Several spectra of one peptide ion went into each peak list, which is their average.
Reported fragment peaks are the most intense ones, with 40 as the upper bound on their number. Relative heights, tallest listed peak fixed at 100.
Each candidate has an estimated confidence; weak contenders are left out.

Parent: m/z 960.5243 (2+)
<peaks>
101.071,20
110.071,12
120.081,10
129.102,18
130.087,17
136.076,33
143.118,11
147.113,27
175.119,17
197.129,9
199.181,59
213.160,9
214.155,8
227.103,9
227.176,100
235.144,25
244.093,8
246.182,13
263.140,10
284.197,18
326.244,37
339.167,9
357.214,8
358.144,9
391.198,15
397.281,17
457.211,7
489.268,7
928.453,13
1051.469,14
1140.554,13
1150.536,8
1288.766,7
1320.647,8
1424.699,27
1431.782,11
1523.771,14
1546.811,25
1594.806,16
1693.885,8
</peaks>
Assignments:
y1	147.113
y2	246.182
y4	489.268
y11	1140.554
y14	1424.699
y15	1523.771
y16	1594.806
y17	1693.885
b2	227.176
b3	326.244
b4	397.281
b15	1431.782
b16	1546.811
y1-H2O	129.102
y1-NH3	130.087
y3-NH3	357.214
a2	199.181
internal LV	213.160
internal DQ	244.093
internal LVA	284.197
immonium Q	101.071
Potential peptides: {"ILVAVGNISGIASVDDQVK + a sodium ion in place of a proton (+21.982 Da) (site open)": "99%"}
Organism: Escherichia coli

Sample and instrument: The biological material was derived from Escherichia coli. Note that fragmentation was by HCD.